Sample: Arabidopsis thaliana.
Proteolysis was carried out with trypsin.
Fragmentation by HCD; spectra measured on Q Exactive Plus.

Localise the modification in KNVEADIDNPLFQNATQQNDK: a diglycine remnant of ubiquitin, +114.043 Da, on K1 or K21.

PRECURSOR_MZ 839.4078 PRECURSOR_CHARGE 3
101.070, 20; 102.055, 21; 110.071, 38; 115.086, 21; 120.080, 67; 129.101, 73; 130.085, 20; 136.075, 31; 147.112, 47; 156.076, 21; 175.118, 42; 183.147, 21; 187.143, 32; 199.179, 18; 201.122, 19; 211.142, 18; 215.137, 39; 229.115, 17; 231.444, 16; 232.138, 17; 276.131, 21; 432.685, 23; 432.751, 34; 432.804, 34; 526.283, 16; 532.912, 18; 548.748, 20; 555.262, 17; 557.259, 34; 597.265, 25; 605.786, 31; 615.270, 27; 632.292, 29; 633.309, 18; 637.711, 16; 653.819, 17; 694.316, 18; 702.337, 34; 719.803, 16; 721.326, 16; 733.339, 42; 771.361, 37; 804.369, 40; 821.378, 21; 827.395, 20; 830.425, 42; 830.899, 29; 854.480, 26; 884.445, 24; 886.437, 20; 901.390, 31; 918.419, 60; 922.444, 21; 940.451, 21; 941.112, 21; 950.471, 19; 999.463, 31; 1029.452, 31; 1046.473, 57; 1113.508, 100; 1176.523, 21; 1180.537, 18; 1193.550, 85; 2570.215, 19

K[+114.0429]NVEADIDNPLFQNATQQNDK, modified at K1. What is seen for y9 at 1046.473, b9 at 1113.508 and y10 at 1193.550 fits K1 and does not fit K21.

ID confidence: near certain
What each peak is: 1113.51 -> b9, 1193.55 -> y10, 129.10 -> y1-H2O, 120.08 -> imm F, 918.42 -> y8, 1046.47 -> y9, 147.11 -> y1, 733.34 -> y6, 804.37 -> y7, 771.36 -> b6, 557.26 -> b9(2+), 702.34 -> y12(2+), 1029.45 -> y9-NH3, 901.39 -> y8-NH3, 605.79 -> b10(2+), 999.46 -> b8, 632.29 -> y5, 615.27 -> y5-NH3, 597.27 -> b10-NH3(2+), 884.45 -> b7, 183.15 -> PL-CO internal, 1176.52 -> y10-NH3, 276.13 -> FQ internal, 102.06 -> imm E, 130.09 -> y1-NH3, 548.75 -> b9-NH3(2+), 101.07 -> imm Q, 201.12 -> VE-CO internal, 211.14 -> PL internal, 229.12 -> VE internal, 653.82 -> y11(2+)